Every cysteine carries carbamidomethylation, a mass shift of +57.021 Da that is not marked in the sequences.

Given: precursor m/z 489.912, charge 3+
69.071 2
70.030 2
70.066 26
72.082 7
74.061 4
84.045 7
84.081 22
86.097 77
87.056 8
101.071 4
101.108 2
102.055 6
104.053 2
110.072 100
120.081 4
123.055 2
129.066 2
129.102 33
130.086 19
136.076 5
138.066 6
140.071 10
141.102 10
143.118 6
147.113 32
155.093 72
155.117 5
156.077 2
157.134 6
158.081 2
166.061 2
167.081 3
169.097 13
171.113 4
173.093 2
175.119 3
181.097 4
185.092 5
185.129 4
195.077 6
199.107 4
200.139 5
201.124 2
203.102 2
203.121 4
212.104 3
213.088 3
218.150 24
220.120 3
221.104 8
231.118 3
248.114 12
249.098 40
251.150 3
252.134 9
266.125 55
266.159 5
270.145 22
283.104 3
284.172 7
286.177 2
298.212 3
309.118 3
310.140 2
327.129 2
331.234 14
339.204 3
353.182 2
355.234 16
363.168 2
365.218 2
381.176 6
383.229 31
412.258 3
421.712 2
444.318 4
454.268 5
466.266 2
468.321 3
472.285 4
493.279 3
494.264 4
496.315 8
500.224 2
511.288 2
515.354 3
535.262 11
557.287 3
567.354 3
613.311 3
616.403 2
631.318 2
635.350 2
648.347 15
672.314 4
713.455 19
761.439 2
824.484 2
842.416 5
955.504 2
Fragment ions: {"y1 +K": 147.113, "y1(2+)": 74.061, "y2 +H": 284.172, "y4 +CL": 557.287, "y5 +D": 672.314, "y7 +GI": 842.416, "y7(2+)": 421.712, "y8 +L": 955.504, "y1-18": 129.102, "y1-17": 130.086, "y2-18": 266.159, "b2-18": 213.088, "b3-18": 327.129, "a1": 102.055, "a2": 203.102, "internal PALG": 339.204, "internal ALGI": 355.234, "Imm-P": 70.066, "Imm-E-18": 84.045, "Imm-K-17": 84.081, "Imm-L/I": 86.097, "Imm-N": 87.056, "Imm-K": 101.108, "Imm-H": 110.072}
Sequence: ETNPALGIDCLHK
Confidence: 99%
Elemental formula: C62H102N18O21S
Theoretical neutral mass: 1466.7188 Da
Matched intensity: 41%
Bonds covered: 6 of 12
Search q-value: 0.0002
Protein match: T-complex protein 1 subunit epsilon (CCT5, A0ABI7YZ56)
Neutral mass: 1466.714 Da
Order taken from the database: E1-A5, G7-I8, C10-L11
Likely interfering peptide: HQPTAIIAK/2 at m/z 489.79, with y2 218.150, b2 266.125, y3 331.234, y4 444.318, y5 515.354, b5 535.262, y6 616.403, b6 648.347, y7 713.455

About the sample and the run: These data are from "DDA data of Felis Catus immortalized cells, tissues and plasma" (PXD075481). This one is from Felis catus. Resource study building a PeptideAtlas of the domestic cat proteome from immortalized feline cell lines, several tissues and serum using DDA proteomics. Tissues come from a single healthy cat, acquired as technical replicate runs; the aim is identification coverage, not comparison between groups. The sample: material: brain tissue; health: healthy. For digestion, trypsin was used. Spectra from Q Exactive HF, fragmentation method HCD.